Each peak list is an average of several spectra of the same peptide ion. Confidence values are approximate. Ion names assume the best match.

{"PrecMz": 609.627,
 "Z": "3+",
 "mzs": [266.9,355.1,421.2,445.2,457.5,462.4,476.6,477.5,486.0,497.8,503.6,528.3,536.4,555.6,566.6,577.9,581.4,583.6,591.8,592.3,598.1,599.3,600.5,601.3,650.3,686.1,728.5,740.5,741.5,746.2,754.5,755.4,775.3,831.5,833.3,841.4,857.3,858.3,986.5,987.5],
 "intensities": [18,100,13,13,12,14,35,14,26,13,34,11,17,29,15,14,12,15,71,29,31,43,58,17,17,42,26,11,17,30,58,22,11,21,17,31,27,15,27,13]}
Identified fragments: {"599.3": "y5", "841.4": "y7", "421.2": "y7++", "486.0": "y8++", "650.3": "y11++", "686.1": "y12++", "754.5": "y13++", "503.6": "y13+++", "536.4": "y14+++", "528.3": "b5", "857.3": "b8", "986.5": "b9", "740.5": "b13++", "445.2": "y4-NH3", "858.3": "b8 13C", "987.5": "b9 13C"}
Candidates:
  YGVHATIDEIEHNSNK, 99%
Modified residues: none
Formula: C78H119N23O28
Protein match: Putative uncharacterized hydrolase C7D4.05 (SPAC7D4.05, O14262)
Location: 39-54
Taxon: Schizosaccharomyces pombe

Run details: Origin (species): Schizosaccharomyces pombe. The fragmentation method was CID. Fragment tolerance: 0.5 m/z.